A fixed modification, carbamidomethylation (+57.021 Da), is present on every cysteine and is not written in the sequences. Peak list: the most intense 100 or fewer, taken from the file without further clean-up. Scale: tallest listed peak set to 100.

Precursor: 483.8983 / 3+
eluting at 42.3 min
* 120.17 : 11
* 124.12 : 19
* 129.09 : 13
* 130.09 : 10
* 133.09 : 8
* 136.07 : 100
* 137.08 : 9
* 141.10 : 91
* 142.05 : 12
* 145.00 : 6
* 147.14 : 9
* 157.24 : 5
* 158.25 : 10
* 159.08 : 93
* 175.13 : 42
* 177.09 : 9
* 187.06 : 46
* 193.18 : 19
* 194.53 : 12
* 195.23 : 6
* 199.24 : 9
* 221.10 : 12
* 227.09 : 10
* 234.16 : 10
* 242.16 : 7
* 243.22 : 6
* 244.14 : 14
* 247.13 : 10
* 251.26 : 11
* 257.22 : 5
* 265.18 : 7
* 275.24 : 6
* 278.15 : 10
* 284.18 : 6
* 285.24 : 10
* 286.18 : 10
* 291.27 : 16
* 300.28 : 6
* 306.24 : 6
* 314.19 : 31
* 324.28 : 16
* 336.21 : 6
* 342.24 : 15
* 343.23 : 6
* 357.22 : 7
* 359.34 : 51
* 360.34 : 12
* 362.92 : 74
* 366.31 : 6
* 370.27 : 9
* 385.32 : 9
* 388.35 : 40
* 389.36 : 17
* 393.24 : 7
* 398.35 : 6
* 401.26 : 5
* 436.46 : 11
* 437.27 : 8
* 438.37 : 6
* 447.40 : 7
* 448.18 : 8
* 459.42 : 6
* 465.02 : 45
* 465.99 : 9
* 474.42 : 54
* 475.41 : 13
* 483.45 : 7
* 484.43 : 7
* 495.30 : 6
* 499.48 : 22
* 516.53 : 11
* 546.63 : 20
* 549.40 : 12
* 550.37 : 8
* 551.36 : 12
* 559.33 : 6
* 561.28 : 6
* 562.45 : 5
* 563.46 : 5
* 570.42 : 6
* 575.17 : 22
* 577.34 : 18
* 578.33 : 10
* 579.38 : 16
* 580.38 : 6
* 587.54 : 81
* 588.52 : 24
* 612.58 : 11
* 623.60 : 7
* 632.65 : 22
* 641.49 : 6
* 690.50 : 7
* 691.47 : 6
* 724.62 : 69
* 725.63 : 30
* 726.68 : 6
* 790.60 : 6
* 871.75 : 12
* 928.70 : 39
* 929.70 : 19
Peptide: GEDGYGFHLN[+0.9840]AIR - 95%
PTMs: deamidation on N10
Chemical formula: C64H92N18O21
Backbone bonds with an ion: 8 of 12
Protein's organism: Sus scrofa
What each peak is:
- y1, 175.13
- y4, 474.42
- y5, 587.54
- y6, 724.62
- y6^2+, 362.92
- y7, 871.75
- y7^2+, 436.46
- y8, 928.70
- y8^2+, 465.02
- y10^2+, 575.17
- y11^2+, 632.65
- b2, 187.06
- b6, 579.38
- y1-H2O, 157.24
- y1-NH3, 158.25
- b3-H2O, 284.18
- a2, 159.08
- y3 or b4, 359.34
- y9^2+ or b10^2+, 546.63
- imm F, 120.17
- imm Y, 136.07
- y4 M+1, 475.41
- b6 M+1, 580.38
- y5 M+1, 588.52
- y6 M+1, 725.63
- y8 M+1, 929.70

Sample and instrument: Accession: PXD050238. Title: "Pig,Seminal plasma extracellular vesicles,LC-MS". The analysed material came from Sus scrofa domesticus. Sample conditions: strain: Yorkshire; material: seminal plasma extracellular vesicles; extract: ultracentrifugation-isolated vesicles, urea lysis, FASP trypsin digest. Protease: trypsin. Instrument used: Orbitrap Fusion. Fragmentation used: HCD. Fragment tolerance: 0.5 m/z.